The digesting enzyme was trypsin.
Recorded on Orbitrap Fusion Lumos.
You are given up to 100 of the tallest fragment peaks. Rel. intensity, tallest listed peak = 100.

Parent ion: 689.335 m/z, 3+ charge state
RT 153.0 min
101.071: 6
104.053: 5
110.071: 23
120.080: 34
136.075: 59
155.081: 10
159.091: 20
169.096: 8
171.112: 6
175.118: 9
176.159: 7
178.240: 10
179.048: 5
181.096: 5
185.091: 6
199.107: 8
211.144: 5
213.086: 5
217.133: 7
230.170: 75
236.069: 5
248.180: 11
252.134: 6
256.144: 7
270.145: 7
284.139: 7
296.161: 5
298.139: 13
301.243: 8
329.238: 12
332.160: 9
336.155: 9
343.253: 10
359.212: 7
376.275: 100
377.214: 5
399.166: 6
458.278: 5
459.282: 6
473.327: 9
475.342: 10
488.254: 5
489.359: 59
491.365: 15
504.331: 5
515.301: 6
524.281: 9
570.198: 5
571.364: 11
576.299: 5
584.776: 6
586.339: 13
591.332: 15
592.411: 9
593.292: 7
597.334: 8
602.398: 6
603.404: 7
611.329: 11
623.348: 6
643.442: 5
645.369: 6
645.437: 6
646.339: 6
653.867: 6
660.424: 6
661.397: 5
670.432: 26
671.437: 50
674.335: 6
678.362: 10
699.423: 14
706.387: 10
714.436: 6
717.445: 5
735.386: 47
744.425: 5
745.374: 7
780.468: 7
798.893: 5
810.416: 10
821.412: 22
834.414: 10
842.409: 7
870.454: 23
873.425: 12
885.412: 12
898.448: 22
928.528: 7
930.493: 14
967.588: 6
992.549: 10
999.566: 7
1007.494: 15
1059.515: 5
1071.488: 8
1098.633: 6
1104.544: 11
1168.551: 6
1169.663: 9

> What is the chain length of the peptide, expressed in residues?
It has 15 residues.

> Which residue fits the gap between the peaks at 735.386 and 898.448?
The difference is 163.062, which corresponds to tyrosine (Y), residue mass 163.063.

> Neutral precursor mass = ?
2064.983 Da, obtained as 3 × (m/z − 1.00728).

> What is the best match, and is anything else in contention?
(+229.16)-VFDSGYPWDM(+15.99)VFTTR (confident)

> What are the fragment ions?
104.053  imm(M)
120.080  imm(F)
136.075  imm(Y)
159.091  imm(W)
175.118  y1
230.170  whole tag
301.243  a1
329.238  b1
377.214  y3
399.166  int. PWD
524.281  y4
584.776  y9^2+
591.332  b3
623.348  y5
678.362  b4
706.387  y6-CH4SO
735.386  b5
821.412  y7-CH4SO
870.454  a6
885.412  y7
898.448  b6
1007.494  y8-CH4SO
1071.488  y8
1104.544  y9-CH4SO
1168.551  y9

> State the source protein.
Dimethylaniline monooxygenase [N-oxide-forming] (FMO1, A0ABI7WAA9), residues 224 to 238.

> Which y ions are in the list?
y1, y3, y4, y5, y7, y8 and y9.